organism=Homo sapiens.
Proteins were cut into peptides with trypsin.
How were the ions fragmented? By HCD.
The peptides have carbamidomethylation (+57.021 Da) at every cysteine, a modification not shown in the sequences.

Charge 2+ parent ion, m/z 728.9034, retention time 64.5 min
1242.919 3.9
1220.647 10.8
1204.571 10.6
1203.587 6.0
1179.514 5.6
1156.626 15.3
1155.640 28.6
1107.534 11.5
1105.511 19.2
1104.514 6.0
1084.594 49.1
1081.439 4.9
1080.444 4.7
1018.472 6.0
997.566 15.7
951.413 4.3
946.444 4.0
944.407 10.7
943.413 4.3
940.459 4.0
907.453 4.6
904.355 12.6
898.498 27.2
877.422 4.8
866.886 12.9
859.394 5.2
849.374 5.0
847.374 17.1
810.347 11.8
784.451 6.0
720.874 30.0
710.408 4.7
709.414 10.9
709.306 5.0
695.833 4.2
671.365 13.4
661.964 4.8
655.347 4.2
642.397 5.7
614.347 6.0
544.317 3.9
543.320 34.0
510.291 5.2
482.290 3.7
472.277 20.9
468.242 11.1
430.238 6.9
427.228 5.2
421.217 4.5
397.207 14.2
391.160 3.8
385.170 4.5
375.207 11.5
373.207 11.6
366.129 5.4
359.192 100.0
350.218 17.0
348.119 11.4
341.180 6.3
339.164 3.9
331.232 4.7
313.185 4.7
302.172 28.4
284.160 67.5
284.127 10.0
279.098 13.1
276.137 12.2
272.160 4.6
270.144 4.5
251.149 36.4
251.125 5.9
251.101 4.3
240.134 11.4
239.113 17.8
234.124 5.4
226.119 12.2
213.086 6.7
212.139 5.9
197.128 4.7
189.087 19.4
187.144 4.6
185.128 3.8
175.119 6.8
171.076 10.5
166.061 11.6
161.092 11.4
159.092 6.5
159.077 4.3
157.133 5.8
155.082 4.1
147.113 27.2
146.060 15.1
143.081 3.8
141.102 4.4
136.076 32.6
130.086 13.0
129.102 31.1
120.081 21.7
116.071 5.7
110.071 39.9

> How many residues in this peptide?
14 residues in total.

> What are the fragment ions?
359.192 is y3, 284.160 is b3-H2O, 1084.594 is y10, 543.320 is y5, 129.102 is y1-H2O, 1155.640 is y11, 302.172 is b3, 898.498 is y8, 147.113 is y1, 472.277 is y4, 189.087 is b2, 997.566 is y9, 397.207 is int. ALPD, 671.365 is y6, 130.086 is y1-NH3, 373.207 is b4, 161.092 is a2, 171.076 is b2-H2O, 341.180 is y3-H2O, 784.451 is y7, 427.228 is int. NIQA, 313.185 is int. IQA, 272.160 is int. LAS, 655.347 is b7-H2O

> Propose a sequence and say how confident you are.
STLASVNIQALPDK, probability 99%

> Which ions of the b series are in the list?
b2, b3 and b4.

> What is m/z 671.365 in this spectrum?
The ion y6 gives the peak at m/z 671.365; it corresponds to the last 6 residues (QALPDK), charge 1+.

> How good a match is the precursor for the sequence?
The mass error is -0.7 ppm, as the calculated m/z is 728.9039.